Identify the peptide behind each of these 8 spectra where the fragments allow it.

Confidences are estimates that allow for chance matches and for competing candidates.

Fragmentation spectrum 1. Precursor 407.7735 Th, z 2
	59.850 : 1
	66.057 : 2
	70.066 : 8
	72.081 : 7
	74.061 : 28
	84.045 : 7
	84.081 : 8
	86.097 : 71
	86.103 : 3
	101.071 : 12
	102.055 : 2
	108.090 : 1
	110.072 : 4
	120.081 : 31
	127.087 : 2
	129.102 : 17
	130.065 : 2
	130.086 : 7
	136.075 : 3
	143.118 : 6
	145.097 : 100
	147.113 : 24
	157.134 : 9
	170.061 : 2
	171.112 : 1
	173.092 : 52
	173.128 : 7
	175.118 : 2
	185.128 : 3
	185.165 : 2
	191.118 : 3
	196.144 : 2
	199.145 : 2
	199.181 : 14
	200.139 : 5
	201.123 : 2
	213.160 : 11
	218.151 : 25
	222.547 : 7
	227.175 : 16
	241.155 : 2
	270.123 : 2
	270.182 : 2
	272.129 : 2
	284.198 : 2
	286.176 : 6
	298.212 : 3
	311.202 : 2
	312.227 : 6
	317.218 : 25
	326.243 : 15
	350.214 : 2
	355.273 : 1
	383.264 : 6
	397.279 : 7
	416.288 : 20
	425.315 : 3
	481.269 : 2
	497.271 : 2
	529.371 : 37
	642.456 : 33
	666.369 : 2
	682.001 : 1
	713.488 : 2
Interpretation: TAILVVAK, 99%
Mods: none
Theoretical neutral mass: 813.5324 Da
Share of listed intensity explained: 83%
Backbone bonds with an ion: 7 of 7
Measured neutral mass: 813.532 Da
Identified fragments: 72.08 = V immonium; 74.06 = a1; 84.08 = K-NH3 immonium; 86.10 = L/I immonium; 129.10 = y1-H2O; 130.09 = y1-NH3; 143.12 = int(VA-CO); 145.10 = a2; 147.11 = y1; 157.13 = int(AI-CO); 171.11 = int(VA); 173.09 = b2; 185.13 = int(AI); 185.17 = int(LV-CO); 199.15 = int(VV); 199.18 = int(IL-CO); 200.14 = y2-H2O; 201.12 = y2-NH3; 213.16 = int(LV); 218.15 = y2; 227.18 = int(IL); 270.18 = int(VVA); 286.18 = b3; 298.21 = int(AIL); 312.23 = int(LVV); 317.22 = y3; 326.24 = int(ILV); 383.26 = int(LVVA); 397.28 = int(AILV); 416.29 = y4; 425.32 = int(ILVV); 529.37 = y5; 642.46 = y6; 713.49 = y7

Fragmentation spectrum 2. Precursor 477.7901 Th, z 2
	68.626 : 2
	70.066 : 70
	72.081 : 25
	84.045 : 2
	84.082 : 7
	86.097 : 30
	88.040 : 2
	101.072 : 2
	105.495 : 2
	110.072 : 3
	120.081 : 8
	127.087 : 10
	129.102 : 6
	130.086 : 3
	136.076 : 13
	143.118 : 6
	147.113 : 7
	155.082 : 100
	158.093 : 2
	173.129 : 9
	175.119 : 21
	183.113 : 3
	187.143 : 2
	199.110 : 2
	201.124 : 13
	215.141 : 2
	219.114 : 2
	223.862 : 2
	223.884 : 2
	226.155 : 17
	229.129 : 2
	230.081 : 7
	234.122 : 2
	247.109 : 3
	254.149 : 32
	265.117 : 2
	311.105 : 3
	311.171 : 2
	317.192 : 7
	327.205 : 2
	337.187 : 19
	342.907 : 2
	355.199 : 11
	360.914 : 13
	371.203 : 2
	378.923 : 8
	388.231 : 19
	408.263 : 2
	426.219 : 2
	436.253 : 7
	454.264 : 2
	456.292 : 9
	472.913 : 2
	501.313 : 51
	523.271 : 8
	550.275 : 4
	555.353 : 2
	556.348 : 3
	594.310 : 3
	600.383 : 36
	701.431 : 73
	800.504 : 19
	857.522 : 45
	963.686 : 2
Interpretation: PGVTVIAAAR, 99%
Mods: none
Theoretical neutral mass: 953.5658 Da
Share of listed intensity explained: 80%
Backbone bonds with an ion: 8 of 9
Measured neutral mass: 953.566 Da
Identified fragments: 70.07 = P immonium; 72.08 = V immonium; 86.10 = L/I immonium; 127.09 = a2; 155.08 = b2; 158.09 = y1-NH3; 173.13 = int(VT-CO); 175.12 = y1; 183.11 = int(VT-H2O); 201.12 = int(VT); 226.16 = a3; 229.13 = y2-NH3; 254.15 = b3; 317.19 = y3; 327.21 = a4; 337.19 = b4-H2O; 355.20 = b4; 371.20 = y4-NH3; 388.23 = y4; 436.25 = b5-H2O; 454.26 = b5; 501.31 = y5; 600.38 = y6; 701.43 = y7; 800.50 = y8; 857.52 = y9

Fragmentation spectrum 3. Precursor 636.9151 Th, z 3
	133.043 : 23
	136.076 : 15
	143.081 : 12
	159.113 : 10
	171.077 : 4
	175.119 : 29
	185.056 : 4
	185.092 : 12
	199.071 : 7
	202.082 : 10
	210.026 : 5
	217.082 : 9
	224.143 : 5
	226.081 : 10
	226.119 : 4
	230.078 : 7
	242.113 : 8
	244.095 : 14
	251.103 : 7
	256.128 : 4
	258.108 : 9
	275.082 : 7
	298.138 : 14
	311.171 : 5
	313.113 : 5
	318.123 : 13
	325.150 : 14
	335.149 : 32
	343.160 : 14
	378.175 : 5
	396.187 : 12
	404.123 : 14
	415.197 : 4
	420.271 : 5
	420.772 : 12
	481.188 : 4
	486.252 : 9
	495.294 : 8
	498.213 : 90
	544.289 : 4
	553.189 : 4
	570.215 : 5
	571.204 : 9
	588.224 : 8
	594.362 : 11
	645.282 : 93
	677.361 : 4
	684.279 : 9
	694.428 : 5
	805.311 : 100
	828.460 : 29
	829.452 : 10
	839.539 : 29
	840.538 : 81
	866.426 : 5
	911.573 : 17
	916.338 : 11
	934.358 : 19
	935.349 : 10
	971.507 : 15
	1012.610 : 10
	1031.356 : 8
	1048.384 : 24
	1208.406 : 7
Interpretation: AADNSELC(cam)NEC(cam)FYC(cam)R, 99%
Mods: carbamidomethylation on C8, carbamidomethylation on C11 and carbamidomethylation on C14
Theoretical neutral mass: 1907.7237 Da
Share of listed intensity explained: 56%
Backbone bonds with an ion: 9 of 14
Measured neutral mass: 1907.723 Da
Identified fragments: 133.04 = C(cam) immonium; 136.08 = Y immonium; 143.08 = b2; 175.12 = y1; 199.07 = int(SE-H2O); 202.08 = int(NS); 217.08 = int(SE); 226.08 = int(NE-H2O); 230.08 = int(DN); 244.10 = int(NE); 258.11 = b3; 275.08 = int(C(cam)N); 318.12 = y2-NH3; 335.15 = y2; 404.12 = int(C(cam)NE); 481.19 = y3-NH3; 498.21 = y3; 570.22 = b6-H2O; 571.20 = b6-NH3; 588.22 = b6; 645.28 = y4; 684.28 = b7-NH3; 805.31 = y5; 916.34 = y6-H2O; 934.36 = y6

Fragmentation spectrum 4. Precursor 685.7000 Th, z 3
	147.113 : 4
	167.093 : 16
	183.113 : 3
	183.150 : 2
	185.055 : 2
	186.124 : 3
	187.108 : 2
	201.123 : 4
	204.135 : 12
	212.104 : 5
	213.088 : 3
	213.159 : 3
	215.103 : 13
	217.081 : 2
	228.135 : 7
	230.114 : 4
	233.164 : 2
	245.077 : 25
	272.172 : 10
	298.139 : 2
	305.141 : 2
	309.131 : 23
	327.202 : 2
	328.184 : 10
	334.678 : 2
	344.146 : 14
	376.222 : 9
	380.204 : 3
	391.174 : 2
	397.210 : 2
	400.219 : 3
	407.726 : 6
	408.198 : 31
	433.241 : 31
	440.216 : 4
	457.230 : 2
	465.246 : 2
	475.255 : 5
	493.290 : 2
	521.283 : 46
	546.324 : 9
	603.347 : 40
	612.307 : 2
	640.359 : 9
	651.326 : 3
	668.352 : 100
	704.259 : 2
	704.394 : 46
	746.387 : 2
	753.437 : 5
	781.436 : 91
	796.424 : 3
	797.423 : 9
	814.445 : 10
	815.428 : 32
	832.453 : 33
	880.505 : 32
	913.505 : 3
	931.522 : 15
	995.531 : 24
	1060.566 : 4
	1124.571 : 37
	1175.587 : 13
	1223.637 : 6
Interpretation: (cam)-HNVLFIVDEVQTGLGATGK, 55%; or H(cam)NVLFIVDEVQTGLGATGK, 15%; or something unlisted, 30%
The peaks do not settle the modification site.
Measured neutral mass: 2054.078 Da
Identified fragments, assuming the first: 147.11 = y1; 167.09 = a1; 186.12 = y2-H2O; 187.11 = y2-NH3; 204.14 = y2; 212.10 = int(QT-H2O); 213.16 = int(VL); 215.10 = int(VD); 217.08 = int(DE-CO); 228.14 = int(VQ); 230.11 = int(QT); 245.08 = int(DE); 309.13 = b2; 327.20 = int(NVL); 328.18 = int(IVD); 334.68 = b5++; 344.15 = int(VDE); 376.22 = y4; 380.20 = a3; 391.17 = b3-NH3; 400.22 = int(QTGL); 407.73 = y9-H2O++; 408.20 = b3; 433.24 = y5; 457.23 = int(IVDE); 475.26 = int(FIVD); 493.29 = a4; 521.28 = b4; 546.32 = y6; 603.35 = y7; 640.36 = a5; 651.33 = b5-NH3; 668.35 = b5; 704.39 = y8; 746.39 = b13-H2O++; 753.44 = a6; 781.44 = b6; 814.45 = y9-H2O; 815.43 = y9-NH3; 832.45 = y9; 880.51 = b7; 913.51 = y10-H2O; 931.52 = y10; 995.53 = b8; 1060.57 = y11; 1124.57 = b9; 1175.59 = y12; 1223.64 = b10

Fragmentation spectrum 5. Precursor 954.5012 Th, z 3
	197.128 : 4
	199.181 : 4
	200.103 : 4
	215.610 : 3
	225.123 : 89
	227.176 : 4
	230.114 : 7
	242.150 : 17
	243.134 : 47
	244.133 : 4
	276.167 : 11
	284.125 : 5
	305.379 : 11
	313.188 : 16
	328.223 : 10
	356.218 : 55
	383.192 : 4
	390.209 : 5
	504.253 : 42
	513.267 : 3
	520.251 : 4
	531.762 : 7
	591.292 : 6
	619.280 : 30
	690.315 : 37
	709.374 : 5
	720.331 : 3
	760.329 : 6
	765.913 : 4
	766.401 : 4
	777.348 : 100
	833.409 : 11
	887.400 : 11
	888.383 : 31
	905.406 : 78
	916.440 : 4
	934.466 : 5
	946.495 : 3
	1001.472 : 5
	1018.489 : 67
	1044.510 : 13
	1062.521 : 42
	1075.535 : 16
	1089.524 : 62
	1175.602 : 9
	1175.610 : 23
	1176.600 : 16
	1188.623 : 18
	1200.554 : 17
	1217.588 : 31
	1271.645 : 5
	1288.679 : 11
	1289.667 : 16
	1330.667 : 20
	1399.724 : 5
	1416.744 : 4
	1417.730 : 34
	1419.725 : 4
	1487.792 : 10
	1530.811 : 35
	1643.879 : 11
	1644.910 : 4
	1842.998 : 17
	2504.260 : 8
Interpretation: (carb)-SILPADVHAELTQLLQALQSADNNTR, 40%; or something unlisted, 60%
Measured neutral mass: 2860.482 Da
Identified fragments: 199.18 = int(IL-CO); 200.10 = int(QA); 225.12 = int(EL-H2O); 227.18 = int(IL); 230.11 = int(TQ); 242.15 = int(QL); 243.13 = int(EL); 244.13 = b2; 276.17 = y2; 284.13 = int(PAD); 313.19 = int(LQA); 383.19 = int(PADV); 390.21 = y3; 504.25 = y4; 520.25 = int(PADVH); 591.29 = int(PADVHA); 619.28 = y5; 690.32 = y6; 760.33 = y7-NH3; 766.40 = b14++; 777.35 = y7; 887.40 = y8-H2O; 888.38 = y8-NH3; 905.41 = y8; 1001.47 = y9-NH3; 1018.49 = y9; 1089.52 = y10; 1200.55 = y11-NH3; 1217.59 = y11; 1330.67 = y12; 1644.91 = b15

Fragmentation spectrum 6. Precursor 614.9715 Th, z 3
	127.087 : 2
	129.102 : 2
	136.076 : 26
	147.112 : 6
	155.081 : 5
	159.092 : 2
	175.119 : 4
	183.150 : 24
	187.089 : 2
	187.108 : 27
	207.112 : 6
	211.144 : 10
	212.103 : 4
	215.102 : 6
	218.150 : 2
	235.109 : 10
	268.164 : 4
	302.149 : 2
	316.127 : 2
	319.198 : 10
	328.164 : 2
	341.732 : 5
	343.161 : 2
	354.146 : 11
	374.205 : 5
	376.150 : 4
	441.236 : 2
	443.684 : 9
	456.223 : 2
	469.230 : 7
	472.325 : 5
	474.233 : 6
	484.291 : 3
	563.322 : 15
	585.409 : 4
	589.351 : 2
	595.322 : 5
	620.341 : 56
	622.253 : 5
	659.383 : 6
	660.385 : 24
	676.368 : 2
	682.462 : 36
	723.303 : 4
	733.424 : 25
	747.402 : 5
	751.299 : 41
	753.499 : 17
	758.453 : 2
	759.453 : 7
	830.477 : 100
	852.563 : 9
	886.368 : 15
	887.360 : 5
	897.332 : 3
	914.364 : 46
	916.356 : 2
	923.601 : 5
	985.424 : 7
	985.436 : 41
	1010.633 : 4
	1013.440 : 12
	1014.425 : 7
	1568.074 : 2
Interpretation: DVQAWEYVPLGPFTAK, carrying a sodium ion in place of a proton (+21.982 Da) at an undetermined site, 90%
Measured neutral mass: 1841.893 Da
Identified fragments: 127.09 = int(GP-CO); 129.10 = y1-H2O; 136.08 = Y immonium; 147.11 = y1; 155.08 = int(GP); 159.09 = W immonium; 183.15 = int(PL-CO); 187.11 = a2; 211.14 = int(PL); 215.10 = b2; 218.15 = y2; 268.16 = int(PLG); 302.15 = int(GPF); 319.20 = y3; 343.16 = b3; 563.32 = y5; 620.34 = y6; 723.30 = a6; 733.42 = y7; 751.30 = b6; 830.48 = y8; 886.37 = a7; 897.33 = b7-NH3; 914.36 = b7; 985.44 = a8; 1013.44 = b8

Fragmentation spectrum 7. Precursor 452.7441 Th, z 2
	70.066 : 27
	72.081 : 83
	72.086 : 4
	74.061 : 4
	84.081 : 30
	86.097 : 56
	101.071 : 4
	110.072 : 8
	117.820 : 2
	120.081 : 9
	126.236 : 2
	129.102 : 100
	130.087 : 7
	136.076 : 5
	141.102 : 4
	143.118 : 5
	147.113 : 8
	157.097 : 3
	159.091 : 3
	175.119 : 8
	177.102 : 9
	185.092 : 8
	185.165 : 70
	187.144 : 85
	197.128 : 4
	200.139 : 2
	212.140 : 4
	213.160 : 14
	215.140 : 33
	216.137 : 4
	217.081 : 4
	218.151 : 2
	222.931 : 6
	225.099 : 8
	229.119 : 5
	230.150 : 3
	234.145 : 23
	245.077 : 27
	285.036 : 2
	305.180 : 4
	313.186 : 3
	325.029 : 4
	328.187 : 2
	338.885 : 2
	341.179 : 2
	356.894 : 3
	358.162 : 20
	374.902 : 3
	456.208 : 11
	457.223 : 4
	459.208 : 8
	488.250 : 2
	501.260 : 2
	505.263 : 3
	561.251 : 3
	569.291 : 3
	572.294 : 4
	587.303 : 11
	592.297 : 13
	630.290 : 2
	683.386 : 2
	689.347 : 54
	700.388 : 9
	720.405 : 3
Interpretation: TLPSGVDSK with an M+1 precursor, 99%
Mods: none
Theoretical neutral mass: 902.4709 Da
Share of listed intensity explained: 65%
Backbone bonds with an ion: 5 of 8
Measured neutral mass: 903.474 Da (M+1 peak)
Identified fragments: 70.07 = P immonium; 72.08 = V immonium; 74.06 = a1; 84.08 = K-NH3 immonium; 86.10 = L/I immonium; 129.10 = y1-H2O; 130.09 = y1-NH3; 147.11 = y1; 157.10 = int(GV); 185.09 = int(PS); 187.14 = a2; 197.13 = b2-H2O; 215.14 = b2; 216.14 = y2-H2O; 234.15 = y2; 456.21 = int(PSGVD); 505.26 = y5; 592.30 = y6; 689.35 = y7

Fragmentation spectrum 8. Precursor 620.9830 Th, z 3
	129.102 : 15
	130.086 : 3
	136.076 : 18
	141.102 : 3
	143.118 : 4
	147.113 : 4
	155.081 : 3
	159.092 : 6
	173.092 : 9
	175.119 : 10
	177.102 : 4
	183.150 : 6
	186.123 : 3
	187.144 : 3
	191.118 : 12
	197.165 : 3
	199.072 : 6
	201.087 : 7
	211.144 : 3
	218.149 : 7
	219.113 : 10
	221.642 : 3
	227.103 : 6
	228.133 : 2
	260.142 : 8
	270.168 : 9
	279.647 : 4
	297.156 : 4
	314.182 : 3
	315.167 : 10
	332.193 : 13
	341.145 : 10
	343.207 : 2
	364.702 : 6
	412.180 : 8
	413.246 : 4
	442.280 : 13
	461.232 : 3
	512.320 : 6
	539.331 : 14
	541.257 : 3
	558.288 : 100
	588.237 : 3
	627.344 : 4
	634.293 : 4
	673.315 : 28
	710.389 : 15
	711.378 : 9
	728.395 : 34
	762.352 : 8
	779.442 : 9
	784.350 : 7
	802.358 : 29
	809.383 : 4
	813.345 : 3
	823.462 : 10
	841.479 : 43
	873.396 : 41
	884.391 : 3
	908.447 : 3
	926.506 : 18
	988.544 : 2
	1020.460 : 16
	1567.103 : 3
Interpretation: (cam)-KQVVDTLFAEDPENAK, 80%; or K(cam)QVVDTLFAEDPENAK, 5%
The peaks do not settle the modification site.
Measured neutral mass: 1859.927 Da
Identified fragments, assuming the first: 129.10 = y1-H2O; 130.09 = y1-NH3; 147.11 = y1; 173.09 = int(AE-CO); 186.12 = b1; 191.12 = int(FA-CO); 201.09 = int(AE); 218.15 = y2; 219.11 = int(FA); 227.10 = int(PE); 228.13 = int(QV); 279.65 = y5++; 297.16 = b2-NH3; 314.18 = b2; 315.17 = y3-NH3; 332.19 = y3; 341.15 = int(PEN); 364.70 = b6++; 412.18 = int(PENA); 413.25 = b3; 461.23 = y4; 512.32 = b4; 541.26 = y5-NH3; 558.29 = y5; 627.34 = b5; 673.32 = y6; 710.39 = b6-H2O; 728.40 = b6; 784.35 = y7-H2O; 802.36 = y7; 823.46 = b7-H2O; 841.48 = b7; 873.40 = y8; 988.54 = b8; 1020.46 = y9

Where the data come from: Taxon: Verticillium dahliae JR2. The study tests whether the clock proteins Frq and Frh of the plant pathogenic fungus Verticillium dahliae form a complex, and whether this depends on arginine 806 of Frh. GFP pull-downs from strains expressing Frh-GFP or Frh(R806H)-GFP were compared with a wild-type control carrying free GFP, in three biological replicates. The digest was prepared with trypsin. Instrument: Q Exactive HF. Fragment peaks have been charge-reduced to 1+ wherever their charge could be determined.